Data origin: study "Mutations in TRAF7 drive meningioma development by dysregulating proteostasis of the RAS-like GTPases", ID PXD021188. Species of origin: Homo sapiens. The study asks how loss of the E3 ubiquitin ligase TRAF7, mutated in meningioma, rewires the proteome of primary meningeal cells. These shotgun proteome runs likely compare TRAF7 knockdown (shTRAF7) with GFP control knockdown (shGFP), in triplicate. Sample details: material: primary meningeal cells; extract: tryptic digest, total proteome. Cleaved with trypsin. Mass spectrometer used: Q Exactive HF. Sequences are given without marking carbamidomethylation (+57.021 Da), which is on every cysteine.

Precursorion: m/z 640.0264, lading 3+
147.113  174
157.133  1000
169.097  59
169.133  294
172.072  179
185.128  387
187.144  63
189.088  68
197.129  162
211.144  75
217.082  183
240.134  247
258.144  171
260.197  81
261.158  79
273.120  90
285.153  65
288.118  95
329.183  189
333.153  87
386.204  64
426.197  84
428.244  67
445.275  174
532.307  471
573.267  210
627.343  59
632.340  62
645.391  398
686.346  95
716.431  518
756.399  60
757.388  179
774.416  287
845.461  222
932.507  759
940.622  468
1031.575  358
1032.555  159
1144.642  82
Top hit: AISGLANFLVSEALSNALK
Confidence in the match: confident
Monoisotopic mass: 1917.0571 Da; Mass error: +0.1 ppm; Backbone bonds with an ion: 13 of 18; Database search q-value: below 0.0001; From protein: A-kinase anchor protein 11 (AKAP11, Q9UKA4); Protein positions: 611-629; Organism: Homo sapiens; Neutral mass: 1917.057 Da
Annotated peaks: a2 = 157.13, y9 = 932.51, y7 = 716.43, y5 = 532.31, y6 = 645.39, b2 = 185.13, y10 = 1031.58, b8 = 774.42, y8 = 845.46, b4 = 329.18, internal-SE = 217.08, b8-NH3 = 757.39, y1 = 147.11, y4 = 445.28, y5-NH3++ = 258.14, internal-SEA = 288.12, internal-SNA = 273.12, internal-ANF = 333.15, y11 = 1144.64, y2 = 260.20, internal-FL = 261.16, internal-SE-CO = 189.09, y4-NH3 = 428.24, internal-ALSN = 386.20, b8-H2O = 756.40, b7 = 627.34